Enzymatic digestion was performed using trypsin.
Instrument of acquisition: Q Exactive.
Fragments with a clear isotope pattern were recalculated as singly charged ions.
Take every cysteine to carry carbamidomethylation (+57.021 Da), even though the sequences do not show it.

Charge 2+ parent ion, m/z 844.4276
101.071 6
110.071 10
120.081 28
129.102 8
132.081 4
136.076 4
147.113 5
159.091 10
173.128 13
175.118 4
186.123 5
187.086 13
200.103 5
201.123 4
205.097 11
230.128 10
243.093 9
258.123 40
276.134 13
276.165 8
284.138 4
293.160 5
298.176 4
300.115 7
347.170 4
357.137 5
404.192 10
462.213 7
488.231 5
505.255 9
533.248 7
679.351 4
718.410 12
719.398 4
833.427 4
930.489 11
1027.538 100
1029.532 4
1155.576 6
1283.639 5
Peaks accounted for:
m/z 175.118: y1
m/z 276.165: y2
m/z 718.410: y6
m/z 833.427: y7
m/z 930.489: y8
m/z 1027.538: y9
m/z 258.123: b2
m/z 462.213: b4
m/z 533.248: b5
m/z 1283.639: b12
m/z 230.128: a2
m/z 505.255: a5
m/z 173.128: internal LS-CO
m/z 200.103: internal AQ
m/z 201.123: internal LS
m/z 205.097: internal FG
m/z 276.134: internal FGA
m/z 404.192: internal FGAQ
m/z 101.071: Q immonium
m/z 120.081: F immonium
m/z 159.091: W immonium
Candidate peptides:
1. AWFGAQPPDLSLETR - very high, 99%
Mods: none | Formula: C77H114N20O23 | Error: +2.4 ppm | Intensity explained: 74% | Neutral mass: 1686.841 Da | Stretches of unproven order: A1-W2, F3-G4, L10-L12